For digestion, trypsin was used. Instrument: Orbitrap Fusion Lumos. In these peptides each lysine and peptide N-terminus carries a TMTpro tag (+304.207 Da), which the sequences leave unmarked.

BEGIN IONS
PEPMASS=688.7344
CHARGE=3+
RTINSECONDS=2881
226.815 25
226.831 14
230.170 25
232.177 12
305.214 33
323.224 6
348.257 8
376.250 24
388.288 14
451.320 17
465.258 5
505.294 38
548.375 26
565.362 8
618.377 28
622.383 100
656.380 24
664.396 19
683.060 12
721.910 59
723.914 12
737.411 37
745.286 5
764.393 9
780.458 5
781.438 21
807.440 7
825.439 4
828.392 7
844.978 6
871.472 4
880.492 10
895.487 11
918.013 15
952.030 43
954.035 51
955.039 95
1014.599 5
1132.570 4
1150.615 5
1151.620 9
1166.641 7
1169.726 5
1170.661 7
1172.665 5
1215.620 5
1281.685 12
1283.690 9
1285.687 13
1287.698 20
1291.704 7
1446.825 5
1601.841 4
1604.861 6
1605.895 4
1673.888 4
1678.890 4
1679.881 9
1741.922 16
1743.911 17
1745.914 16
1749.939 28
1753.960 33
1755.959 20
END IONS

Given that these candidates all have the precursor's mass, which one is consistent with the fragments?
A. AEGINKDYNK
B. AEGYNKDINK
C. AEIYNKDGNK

C

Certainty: 0.99
What each peak is: tag ion 305.21; a1 348.26; b1 376.25; y1 451.32; b2 505.29; y2 565.36; b3 618.38; y3 622.38; b6²⁺ 664.40; precursor-NH3³⁺ 683.06; b7²⁺ 721.91; y7²⁺ 723.91; y4 737.41; y8²⁺ 780.46; b4 781.44; b9²⁺ 807.44; int YNKD 825.44; y9²⁺ 844.98; b5 895.49; y7 1446.83